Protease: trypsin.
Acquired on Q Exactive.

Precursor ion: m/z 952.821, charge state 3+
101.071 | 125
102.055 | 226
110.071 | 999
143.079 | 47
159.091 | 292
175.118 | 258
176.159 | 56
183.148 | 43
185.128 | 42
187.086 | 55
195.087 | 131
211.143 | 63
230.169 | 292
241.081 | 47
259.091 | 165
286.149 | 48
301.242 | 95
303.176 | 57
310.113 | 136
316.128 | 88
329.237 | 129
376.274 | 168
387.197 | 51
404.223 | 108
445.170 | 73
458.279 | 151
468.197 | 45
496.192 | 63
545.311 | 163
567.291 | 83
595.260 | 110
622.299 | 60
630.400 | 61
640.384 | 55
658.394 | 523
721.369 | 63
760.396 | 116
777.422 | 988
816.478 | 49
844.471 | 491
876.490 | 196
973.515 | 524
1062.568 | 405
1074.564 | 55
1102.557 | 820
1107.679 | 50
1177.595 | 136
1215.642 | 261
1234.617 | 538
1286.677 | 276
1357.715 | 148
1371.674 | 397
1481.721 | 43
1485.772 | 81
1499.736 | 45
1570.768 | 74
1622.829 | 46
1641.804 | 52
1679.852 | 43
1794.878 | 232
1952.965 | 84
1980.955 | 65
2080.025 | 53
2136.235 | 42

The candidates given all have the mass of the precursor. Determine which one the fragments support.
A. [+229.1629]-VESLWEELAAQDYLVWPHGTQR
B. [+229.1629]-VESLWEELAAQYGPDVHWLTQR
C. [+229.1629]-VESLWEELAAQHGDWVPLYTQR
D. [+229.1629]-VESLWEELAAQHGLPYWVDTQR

The answer is C. Matched fragment ions of the b and y series: 18 for A, 18 for B, 29 for C and 22 for D.

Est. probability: 99%
Peak identities: {"y1": 175.118, "y2": 303.176, "y3": 404.223, "y4": 567.291, "y6": 777.422, "y7": 876.490, "y8": 1062.568, "y9": 1177.595, "y10": 1234.617, "y11": 1371.674, "y12": 1499.736, "y13": 1570.768, "y14": 1641.804, "b1": 329.237, "b2": 458.279, "b3": 545.311, "b4": 658.394, "b5": 844.471, "b6": 973.515, "b7": 1102.557, "b8": 1215.642, "b9": 1286.677, "b10": 1357.715, "b11": 1485.772, "b12": 1622.829, "b13": 1679.852, "b14": 1794.878, "b15": 1980.955, "b16": 2080.025, "y2-NH3": 286.149, "y3-NH3": 387.197, "y6-NH3": 760.396, "y12-H2O": 1481.721, "b4-H2O": 640.384, "a1": 301.242, "a4": 630.400, "a5": 816.478, "a7": 1074.564, "a15": 1952.965, "AA internal": 143.079, "PL-CO internal": 183.148, "LA internal": 185.128, "HG internal": 195.087, "PL internal": 211.143, "EE-H2O internal": 241.081, "EE internal": 259.091, "HGD internal": 310.113, "WE internal": 316.128, "WEE internal": 445.170, "HGDW internal": 496.192, "Imm-Q": 101.071, "Imm-E": 102.055, "Imm-H": 110.071, "Imm-W": 159.091, "cleaved tag": 230.169}